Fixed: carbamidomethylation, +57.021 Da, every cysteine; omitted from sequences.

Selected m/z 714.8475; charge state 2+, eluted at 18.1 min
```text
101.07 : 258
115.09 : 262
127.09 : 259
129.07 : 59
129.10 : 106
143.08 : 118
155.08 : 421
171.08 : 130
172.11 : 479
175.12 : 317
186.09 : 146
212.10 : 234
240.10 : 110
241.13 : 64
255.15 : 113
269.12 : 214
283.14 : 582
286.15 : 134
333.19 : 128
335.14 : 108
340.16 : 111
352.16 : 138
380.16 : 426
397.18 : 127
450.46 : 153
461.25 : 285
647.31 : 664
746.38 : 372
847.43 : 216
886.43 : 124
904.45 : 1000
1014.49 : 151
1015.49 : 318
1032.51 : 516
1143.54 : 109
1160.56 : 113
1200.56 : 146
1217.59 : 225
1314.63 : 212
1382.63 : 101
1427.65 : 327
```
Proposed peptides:
1. GGPGQQGTVGEQGTR (firm)
Modified residues: none
Formula: C56H93N21O23
Monoisotopic mass: 1427.6753 Da
Share of listed intensity explained: 77%
Cleavages seen: 11 of 14
Observed mass: 1427.680 Da
Fragment ions: 175.12 (y1+); 333.19 (y3+); 461.25 (y4+); 647.31 (y6+); 746.38 (y7+); 847.43 (y8+); 904.45 (y9+); 1032.51 (y10+); 1160.56 (y11+); 1217.59 (y12+); 1314.63 (y13+); 212.10 (b3+); 269.12 (b4+); 397.18 (b5+); 886.43 (y9-H2O+); 1014.49 (y10-H2O+); 1015.49 (y10-NH3+); 1143.54 (y11-NH3+); 1200.56 (y12-NH3+); 380.16 (b5-NH3+); 241.13 (a4+); 127.09 (GP-CO internal); 155.08 (GP internal); 186.09 (GQ internal); 283.14 (PGQ internal); 340.16 (GPGQ internal); 101.07 (imm Q)

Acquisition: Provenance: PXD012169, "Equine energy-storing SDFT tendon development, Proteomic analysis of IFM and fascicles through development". Biological source: Equus caballus. Experimental condition: material: superficial digital flexor tendon interfascicular matrix. Digest: trypsin. Source instrument: Q Exactive.